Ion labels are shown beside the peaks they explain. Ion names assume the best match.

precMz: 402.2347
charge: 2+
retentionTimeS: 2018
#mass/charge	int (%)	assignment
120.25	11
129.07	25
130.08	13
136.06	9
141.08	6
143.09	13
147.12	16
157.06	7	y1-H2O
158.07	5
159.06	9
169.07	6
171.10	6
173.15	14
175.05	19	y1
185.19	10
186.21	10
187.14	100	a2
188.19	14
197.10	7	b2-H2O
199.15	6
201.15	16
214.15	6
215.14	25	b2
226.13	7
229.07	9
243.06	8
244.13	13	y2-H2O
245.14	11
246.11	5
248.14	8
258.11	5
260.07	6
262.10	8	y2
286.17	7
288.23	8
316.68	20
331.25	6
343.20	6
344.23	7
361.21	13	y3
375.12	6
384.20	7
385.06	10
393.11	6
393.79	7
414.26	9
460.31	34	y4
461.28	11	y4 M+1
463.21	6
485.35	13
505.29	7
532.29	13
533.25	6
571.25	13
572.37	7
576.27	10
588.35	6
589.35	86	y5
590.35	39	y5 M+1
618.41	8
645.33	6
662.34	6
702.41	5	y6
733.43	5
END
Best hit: TLEVVSR
How sure: confident, 99%
Modified residues: none
Chemical formula: C34H62N10O12
Calculated mass: 802.4549 Da
Error: -0.0 ppm
Matched intensity: 44%
Bonds covered: 6 of 6
Observed mass: 802.455 Da
Residues the ladder does not order: none

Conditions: Digestion of the proteins employed trypsin. The spectra come from Orbitrap Fusion, and fragmentation was by HCD. Fragment masses are of low resolution, good to about 0.5 m/z.